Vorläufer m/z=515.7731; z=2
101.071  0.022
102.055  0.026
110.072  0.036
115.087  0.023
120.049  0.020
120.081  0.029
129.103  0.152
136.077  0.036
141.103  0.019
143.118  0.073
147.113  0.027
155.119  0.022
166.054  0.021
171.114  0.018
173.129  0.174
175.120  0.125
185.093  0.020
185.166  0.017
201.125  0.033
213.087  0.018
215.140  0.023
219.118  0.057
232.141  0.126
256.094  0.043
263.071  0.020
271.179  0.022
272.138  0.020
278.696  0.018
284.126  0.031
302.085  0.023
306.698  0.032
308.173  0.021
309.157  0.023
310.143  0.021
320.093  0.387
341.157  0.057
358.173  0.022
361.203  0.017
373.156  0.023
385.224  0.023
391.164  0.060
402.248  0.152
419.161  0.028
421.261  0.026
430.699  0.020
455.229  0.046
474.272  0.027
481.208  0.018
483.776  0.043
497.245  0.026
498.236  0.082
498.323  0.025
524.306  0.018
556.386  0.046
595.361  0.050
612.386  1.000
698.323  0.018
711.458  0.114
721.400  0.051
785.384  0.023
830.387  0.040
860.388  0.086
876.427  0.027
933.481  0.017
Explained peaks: 175.120 y1 +R | 402.248 y3 +LN | 612.386 y5 +PI | 306.698 y5 2+ | 711.458 y6 +V | 320.093 b3 +GDM[Oxidation] | 419.161 b4 +V | 272.138 y2-NH3 | 385.224 y3-NH3 | 595.361 y5-NH3 | 256.094 b3-CH4SO | 302.085 b3-H2O | 391.164 a4 | 483.776 prec-CH4SO 2+ | 263.071 internal DM[Oxidation]
Possible peptides: {"GDM[Oxidation]VPILNR": "probable, 95%"}
Modifications: oxidation on M3 | Formula: C43H75N13O14S | Monoisotopic mass: 1029.5277 Da | Precursor error: +3.8 ppm | Backbone bonds with an ion: 4 of 8 | Order not shown by the fragments: G1-M3, P5-I6, L7-N8

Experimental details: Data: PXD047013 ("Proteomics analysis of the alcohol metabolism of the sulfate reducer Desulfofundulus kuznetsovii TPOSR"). The sample material stems from Desulfofundulus sp. TPOSR. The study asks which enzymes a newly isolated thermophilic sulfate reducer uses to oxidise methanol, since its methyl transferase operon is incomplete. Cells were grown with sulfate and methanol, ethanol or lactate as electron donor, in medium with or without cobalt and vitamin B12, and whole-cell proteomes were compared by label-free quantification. Sample conditions: strain: TPOSR (DSM 110707); genome: GCF_011393055.1; material: cells; treatment: methanol (20 mM) as electron donor; time: mid-exponential phase. Digest: trypsin. For these measurements the instrument was Orbitrap Exploris 480 and fragmentation was done by HCD.